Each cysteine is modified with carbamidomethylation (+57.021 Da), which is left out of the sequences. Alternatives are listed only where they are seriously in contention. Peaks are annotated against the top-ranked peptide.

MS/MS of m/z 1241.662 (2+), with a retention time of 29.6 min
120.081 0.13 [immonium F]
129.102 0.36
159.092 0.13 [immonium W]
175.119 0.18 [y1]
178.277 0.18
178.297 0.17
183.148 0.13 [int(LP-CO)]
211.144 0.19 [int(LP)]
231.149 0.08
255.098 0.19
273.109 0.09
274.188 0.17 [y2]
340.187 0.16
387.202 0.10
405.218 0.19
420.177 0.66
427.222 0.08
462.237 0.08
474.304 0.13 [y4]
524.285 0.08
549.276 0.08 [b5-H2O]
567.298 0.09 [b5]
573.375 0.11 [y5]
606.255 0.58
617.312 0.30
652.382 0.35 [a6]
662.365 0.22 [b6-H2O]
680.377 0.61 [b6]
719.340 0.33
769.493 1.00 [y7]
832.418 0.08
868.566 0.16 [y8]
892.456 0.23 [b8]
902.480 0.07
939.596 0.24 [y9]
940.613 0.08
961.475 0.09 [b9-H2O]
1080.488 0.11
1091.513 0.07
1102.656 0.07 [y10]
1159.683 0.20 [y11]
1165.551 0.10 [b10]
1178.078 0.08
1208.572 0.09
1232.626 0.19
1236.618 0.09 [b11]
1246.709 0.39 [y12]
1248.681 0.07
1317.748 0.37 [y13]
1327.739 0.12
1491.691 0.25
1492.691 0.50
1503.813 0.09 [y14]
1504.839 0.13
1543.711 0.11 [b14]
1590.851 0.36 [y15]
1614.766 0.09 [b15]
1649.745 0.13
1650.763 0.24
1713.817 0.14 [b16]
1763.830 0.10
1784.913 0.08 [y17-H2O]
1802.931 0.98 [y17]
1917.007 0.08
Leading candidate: KFFGSLPDSWASGYAVPVVTVVR (confidence 99%)
Chemical formula: C118H176N28O31 | Theoretical neutral mass: 2481.3056 Da | Bond coverage: 15 of 22

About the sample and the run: The sample was taken from Mus musculus. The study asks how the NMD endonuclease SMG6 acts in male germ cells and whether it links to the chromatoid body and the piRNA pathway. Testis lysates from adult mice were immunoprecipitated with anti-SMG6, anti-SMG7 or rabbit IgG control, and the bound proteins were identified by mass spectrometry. Conditions of this sample: material: chromatoid body from testis; genotype: control (Smg6 floxed, Ngn3-Cre negative); extract: DDX4 immunoprecipitation (chromatoid body isolation). The proteins were cleaved with trypsin. The fragmentation method was HCD, and the measurements were made on LTQ Orbitrap Elite.